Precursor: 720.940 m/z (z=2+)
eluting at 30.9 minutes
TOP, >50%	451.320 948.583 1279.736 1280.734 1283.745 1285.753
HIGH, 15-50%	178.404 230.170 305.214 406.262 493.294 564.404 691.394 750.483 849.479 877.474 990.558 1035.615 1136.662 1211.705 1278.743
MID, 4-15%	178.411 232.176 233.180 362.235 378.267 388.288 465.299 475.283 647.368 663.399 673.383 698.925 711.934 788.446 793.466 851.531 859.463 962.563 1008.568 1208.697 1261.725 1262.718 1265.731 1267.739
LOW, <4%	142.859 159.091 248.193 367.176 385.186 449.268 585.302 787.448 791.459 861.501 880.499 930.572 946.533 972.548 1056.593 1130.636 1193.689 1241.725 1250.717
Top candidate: [TMTpro]-TSPTWLK[TMTpro]
Estimated probability: 99%
Other contenders: nothing close
Chemical formula: C55[13C]14H111N11[15N]4O17
Calculated monoisotopic mass: 1439.8633 Da
Bond coverage: 6 of 6
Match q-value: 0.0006
Peptide ends: one end was not made by the enzyme
Residues whose order the peaks leave open: none
Fragment matches: 948.58 (y5), 451.32 (y1), 406.26 (b1), 990.56 (b6), 493.29 (b2), 877.47 (b5), 564.40 (y2), 1035.62 (y6), 750.48 (y3), 691.39 (b4), 849.48 (a5), 305.21 (whole tag), 711.93 (precursor-18^2), 475.28 (b2-18), 851.53 (y4), 465.30 (a2), 962.56 (a6), 859.46 (b5-18), 378.27 (a1), 663.40 (a4), 673.38 (b4-18), 385.19 (internal PTW), 159.09 (immonium W), 930.57 (y5-18), 367.18 (internal PTW-18), 972.55 (b6-18)

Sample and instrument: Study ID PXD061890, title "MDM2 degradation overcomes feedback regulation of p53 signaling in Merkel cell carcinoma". Species: Homo sapiens. For digestion, trypsin was used. Acquisition: HCD on Orbitrap Fusion Lumos.